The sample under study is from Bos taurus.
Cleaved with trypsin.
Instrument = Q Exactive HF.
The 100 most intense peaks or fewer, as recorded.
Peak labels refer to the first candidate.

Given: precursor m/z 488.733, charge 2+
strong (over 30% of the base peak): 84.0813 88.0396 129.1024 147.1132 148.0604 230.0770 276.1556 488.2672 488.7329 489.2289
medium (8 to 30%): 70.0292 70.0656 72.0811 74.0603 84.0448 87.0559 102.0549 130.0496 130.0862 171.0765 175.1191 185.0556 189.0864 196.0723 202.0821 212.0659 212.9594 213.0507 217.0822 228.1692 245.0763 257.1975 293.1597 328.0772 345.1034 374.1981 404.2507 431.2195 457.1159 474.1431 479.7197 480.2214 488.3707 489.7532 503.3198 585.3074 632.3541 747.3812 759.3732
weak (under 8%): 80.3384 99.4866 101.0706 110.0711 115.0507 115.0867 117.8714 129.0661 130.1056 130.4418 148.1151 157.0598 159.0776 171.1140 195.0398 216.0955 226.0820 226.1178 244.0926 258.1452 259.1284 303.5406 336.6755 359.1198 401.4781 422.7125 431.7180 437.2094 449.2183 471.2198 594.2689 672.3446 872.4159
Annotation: [(148.0604, "y1"), (276.1556, "y2"), (404.2507, "y3"), (503.3198, "y4"), (747.3812, "y6"), (374.1981, "y6(2+)"), (431.2195, "y7(2+)"), (230.0770, "b2"), (345.1034, "b3"), (474.1431, "b4"), (130.0496, "y1-H2O"), (258.1452, "y2-H2O"), (259.1284, "y2-NH3"), (212.0659, "b2-H2O"), (213.0507, "b2-NH3"), (328.0772, "b3-NH3"), (457.1159, "b4-NH3"), (88.0396, "a1"), (202.0821, "a2"), (480.2214, "precursor-NH3(2+)"), (488.7329, "precursor(2+)"), (217.0822, "int DE-CO"), (228.1692, "int VK"), (245.0763, "int DE"), (257.1975, "int KK"), (359.1198, "int NDE"), (72.0811, "immonium V"), (84.0448, "immonium E-H2O"), (84.0813, "immonium K-NH3"), (87.0559, "immonium N"), (102.0549, "immonium E"), (431.7180, "y7(2+) M+1")]
Assignment: DNDEVKKE - 0.99
Modifications: none | Monoisotopic mass: 975.4509 Da | Backbone bonds with an ion: 7 of 7 | Taxon: Bos taurus | Precursor neutral mass: 975.451 Da